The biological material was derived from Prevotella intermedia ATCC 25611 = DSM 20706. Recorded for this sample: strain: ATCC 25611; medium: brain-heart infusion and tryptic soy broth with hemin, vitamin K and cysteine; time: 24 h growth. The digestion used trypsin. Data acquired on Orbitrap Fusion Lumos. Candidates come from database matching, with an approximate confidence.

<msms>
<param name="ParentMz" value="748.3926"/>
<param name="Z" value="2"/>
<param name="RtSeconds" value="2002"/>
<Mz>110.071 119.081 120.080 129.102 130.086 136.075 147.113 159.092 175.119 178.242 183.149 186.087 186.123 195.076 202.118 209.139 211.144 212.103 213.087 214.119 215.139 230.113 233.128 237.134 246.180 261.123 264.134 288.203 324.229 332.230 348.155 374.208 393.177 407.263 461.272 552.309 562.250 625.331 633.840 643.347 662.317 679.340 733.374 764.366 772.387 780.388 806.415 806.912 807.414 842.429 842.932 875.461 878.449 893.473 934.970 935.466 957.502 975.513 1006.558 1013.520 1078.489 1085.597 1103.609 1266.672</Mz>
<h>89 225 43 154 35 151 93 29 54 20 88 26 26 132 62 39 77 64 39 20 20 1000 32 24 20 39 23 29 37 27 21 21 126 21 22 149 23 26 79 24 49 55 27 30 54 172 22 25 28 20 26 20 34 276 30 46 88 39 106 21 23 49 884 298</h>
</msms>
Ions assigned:
147.113 y1 +K
332.230 y3 +GK
461.272 y4 +E
679.340 y5 +W[+31.9898]
780.388 y6 +T
893.473 y7 +L
1006.558 y8 +I
1103.609 y9 +P
552.309 y9²⁺
1266.672 y10 +Y
633.840 y10²⁺
230.113 b2 +TQ
393.177 b3 +Y
129.102 y1-H2O
130.086 y1-NH3
662.317 y5-NH3
875.461 y7-H2O
1085.597 y9-H2O
625.331 y10-NH3²⁺
212.103 b2-H2O
213.087 b2-NH3
202.118 a2
183.149 internal PI-CO
186.123 internal GK
211.144 internal PI
215.139 internal LT
233.128 internal YP-CO
261.123 internal YP
324.229 internal PIL
374.208 internal YPI
562.250 internal LTW[+31.9898]E
643.347 internal PILTW[+31.9898]
772.387 internal PILTW[+31.9898]E
136.075 immonium Y
159.092 immonium W
Putative peptide: TQYPILTW[+31.9898]EGKK 90%
Elemental formula: C69H106N16O21
Monoisotopic mass: 1494.7718 Da
Share of listed intensity explained: 78%
Observed mass: 1494.771 Da
Stretches of unproven order: T1-Q2, G10-K11